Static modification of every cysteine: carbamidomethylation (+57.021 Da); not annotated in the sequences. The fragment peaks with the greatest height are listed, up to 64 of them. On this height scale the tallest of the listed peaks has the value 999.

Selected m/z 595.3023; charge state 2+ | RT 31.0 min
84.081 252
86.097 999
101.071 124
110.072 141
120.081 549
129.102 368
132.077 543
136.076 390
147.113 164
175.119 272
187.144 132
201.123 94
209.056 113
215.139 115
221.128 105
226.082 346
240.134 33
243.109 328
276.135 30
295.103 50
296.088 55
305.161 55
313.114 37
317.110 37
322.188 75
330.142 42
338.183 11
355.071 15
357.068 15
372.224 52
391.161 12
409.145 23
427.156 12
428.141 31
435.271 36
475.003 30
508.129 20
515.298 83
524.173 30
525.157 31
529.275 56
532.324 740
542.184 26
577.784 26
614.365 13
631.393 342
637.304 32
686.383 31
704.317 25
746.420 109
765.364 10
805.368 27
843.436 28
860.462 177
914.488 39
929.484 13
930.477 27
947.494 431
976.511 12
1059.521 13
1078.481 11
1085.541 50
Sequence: NQSNDVPLFR
Est. probability: 0.50
Not ruled out: NQSNDVPIFR, 0.50
Measured neutral mass: 1188.590 Da
Explained peaks (first sequence): 86.097: L/I immonium, 101.071: Q immonium, 120.081: F immonium, 175.119: y1, 226.082: b2-NH3, 243.109: b2, 305.161: y2-NH3, 313.114: b3-NH3, 317.110: int. SND, 322.188: y2, 330.142: b3, 427.156: b4-NH3, 435.271: y3, 515.298: y4-NH3, 529.275: y9-H2O++, 532.324: y4, 542.184: b5-NH3, 614.365: y5-NH3, 631.393: y5, 746.420: y6, 843.436: y7-NH3, 860.462: y7, 929.484: y8-H2O, 947.494: y8

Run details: Enzymatic digestion was performed using trypsin. Tandem mass spectra were obtained on Q Exactive HF.